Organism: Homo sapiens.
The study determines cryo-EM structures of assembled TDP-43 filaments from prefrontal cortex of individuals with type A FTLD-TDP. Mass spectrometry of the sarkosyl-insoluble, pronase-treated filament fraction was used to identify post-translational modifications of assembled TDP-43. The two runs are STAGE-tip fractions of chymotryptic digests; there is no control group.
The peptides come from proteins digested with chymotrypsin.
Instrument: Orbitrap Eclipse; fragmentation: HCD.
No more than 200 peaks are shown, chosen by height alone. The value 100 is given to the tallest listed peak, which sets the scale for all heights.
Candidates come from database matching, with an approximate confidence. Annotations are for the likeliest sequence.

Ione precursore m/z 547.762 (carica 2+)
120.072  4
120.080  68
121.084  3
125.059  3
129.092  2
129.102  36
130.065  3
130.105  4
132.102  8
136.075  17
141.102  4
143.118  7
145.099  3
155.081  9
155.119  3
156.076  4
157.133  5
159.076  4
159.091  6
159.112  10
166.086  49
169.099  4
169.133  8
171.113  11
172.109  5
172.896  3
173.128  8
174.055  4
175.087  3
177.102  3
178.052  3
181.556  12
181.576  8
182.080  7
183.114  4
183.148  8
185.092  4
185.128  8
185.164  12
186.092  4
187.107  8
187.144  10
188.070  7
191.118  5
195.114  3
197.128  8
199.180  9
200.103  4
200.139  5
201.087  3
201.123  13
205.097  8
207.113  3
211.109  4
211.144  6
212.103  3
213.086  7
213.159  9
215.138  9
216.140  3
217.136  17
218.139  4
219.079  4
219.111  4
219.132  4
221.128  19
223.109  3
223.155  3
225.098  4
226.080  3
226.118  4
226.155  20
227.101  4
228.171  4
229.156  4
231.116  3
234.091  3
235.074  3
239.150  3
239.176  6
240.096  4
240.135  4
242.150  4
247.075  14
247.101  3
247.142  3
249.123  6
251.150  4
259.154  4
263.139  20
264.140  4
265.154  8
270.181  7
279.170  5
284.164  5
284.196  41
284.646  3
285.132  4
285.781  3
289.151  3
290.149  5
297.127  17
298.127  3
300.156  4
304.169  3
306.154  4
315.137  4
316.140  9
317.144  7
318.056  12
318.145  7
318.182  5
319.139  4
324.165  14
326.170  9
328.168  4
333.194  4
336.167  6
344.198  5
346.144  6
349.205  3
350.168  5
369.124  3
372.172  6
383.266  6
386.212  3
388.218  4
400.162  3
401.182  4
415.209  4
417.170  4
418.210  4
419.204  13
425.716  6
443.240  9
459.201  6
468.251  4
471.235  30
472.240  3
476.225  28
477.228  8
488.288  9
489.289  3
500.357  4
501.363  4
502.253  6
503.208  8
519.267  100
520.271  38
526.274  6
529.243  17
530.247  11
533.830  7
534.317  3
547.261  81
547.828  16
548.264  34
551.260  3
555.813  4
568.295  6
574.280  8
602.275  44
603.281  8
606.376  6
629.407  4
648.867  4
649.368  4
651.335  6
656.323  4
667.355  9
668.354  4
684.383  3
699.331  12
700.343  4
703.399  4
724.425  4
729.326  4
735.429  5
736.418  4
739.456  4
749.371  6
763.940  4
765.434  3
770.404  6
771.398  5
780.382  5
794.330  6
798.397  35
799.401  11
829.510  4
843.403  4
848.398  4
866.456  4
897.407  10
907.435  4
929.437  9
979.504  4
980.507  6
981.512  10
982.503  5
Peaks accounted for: y1 +F 166.086 | y2 +M 297.127 | b2 +VS 187.107 | b3 +H 324.165 | b4 +F 471.235 | b5 +M 602.275 | b6 +P 699.331 | b6(2+) 350.168 | b7 +V 798.397 | b8 +M 929.437 | b2-18 169.099 | b3-18 306.154 | b7-18 780.382 | a2 159.112 | a4 443.240 | a5 574.280 | a7 770.404 | int(MPV) 328.168 | int(SHFM) 503.208 | imm. F 120.080 | imm. F iso1 121.084 | y2 iso1 298.127 | b4 iso1 472.240 | b5 iso1 603.281 | b7 iso1 799.401
Suggested sequence: VSHFMPVMF (0.99)
PTMs: none; Molecular formula: C52H75N11O11S2; Calculated mass: 1093.5089 Da; Explained intensity: 22%; Bonds covered: 7 of 8; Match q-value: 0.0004; From protein: Elongation factor Tu, mitochondrial (TUFM, P49411); Residues: 374-382; Order not shown by the fragments: V1-S2